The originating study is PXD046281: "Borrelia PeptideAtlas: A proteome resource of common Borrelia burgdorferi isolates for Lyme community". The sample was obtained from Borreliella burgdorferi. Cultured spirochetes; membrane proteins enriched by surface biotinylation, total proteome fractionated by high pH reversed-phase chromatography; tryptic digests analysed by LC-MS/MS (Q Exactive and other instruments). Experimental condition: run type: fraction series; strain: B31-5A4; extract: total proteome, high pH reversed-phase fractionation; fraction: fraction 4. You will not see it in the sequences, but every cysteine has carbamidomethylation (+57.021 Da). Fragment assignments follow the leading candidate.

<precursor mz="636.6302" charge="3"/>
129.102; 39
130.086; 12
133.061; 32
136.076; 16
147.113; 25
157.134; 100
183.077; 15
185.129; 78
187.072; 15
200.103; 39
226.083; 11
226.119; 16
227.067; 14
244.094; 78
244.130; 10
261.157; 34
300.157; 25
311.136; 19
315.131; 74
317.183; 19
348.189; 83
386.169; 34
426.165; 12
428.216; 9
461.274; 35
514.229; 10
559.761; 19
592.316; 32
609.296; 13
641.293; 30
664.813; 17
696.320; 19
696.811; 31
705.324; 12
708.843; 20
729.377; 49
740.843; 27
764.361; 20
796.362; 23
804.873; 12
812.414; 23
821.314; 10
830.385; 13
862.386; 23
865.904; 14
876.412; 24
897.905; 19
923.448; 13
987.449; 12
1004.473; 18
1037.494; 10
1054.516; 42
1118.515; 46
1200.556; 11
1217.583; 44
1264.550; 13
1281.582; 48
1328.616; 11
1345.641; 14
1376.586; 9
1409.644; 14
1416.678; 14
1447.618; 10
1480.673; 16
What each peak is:
147.113	y(1) +K
261.157	y(2) +N
348.189	y(3) +S
461.274	y(4) +L
592.316	y(5) +M
729.377	y(6) +H
876.412	y(7) +M[Oxidation]
1004.473	y(8) +Q
1118.515	y(9) +N
559.761	y(9)^2+
1281.582	y(10) +Y
641.293	y(10)^2+
1409.644	y(11) +Q
705.324	y(11)^2+
1480.673	y(12) +A
740.843	y(12)^2+
804.873	y(13)^2+ +Q
862.386	y(14)^2+ +D
897.905	y(15)^2+ +A
185.129	b(2) +IA
300.157	b(3) +D
428.216	b(4) +Q
1447.618	b(12)
129.102	y(1)-H2O
130.086	y(1)-NH3
244.130	y(2)-NH3
812.414	y(7)-CH4SO
987.449	y(8)-NH3
1054.516	y(9)-CH4SO
1217.583	y(10)-CH4SO
1264.550	y(10)-NH3
609.296	y(10)-CH4SO^2+
1345.641	y(11)-CH4SO
696.320	y(11)-H2O^2+
696.811	y(11)-NH3^2+
1416.678	y(12)-CH4SO
708.843	y(12)-CH4SO^2+
796.362	y(13)-NH3^2+
830.385	y(14)-CH4SO^2+
865.904	y(15)-CH4SO^2+
157.134	a(2)
187.072	int. AD
200.103	int. QA
244.094	int. DQ
315.131	int. ADQ
386.169	int. ADQA
136.076	imm. Y
Likeliest peptide: IADQAQYNQM[Oxidation]HMLSNK (prob. 99%)
Modified residues: oxidation on M10
Molecular formula: C79H126N24O27S2
Error: +1.2 ppm
Backbone bonds with an ion: 15 of 15
Observed mass: 1906.869 Da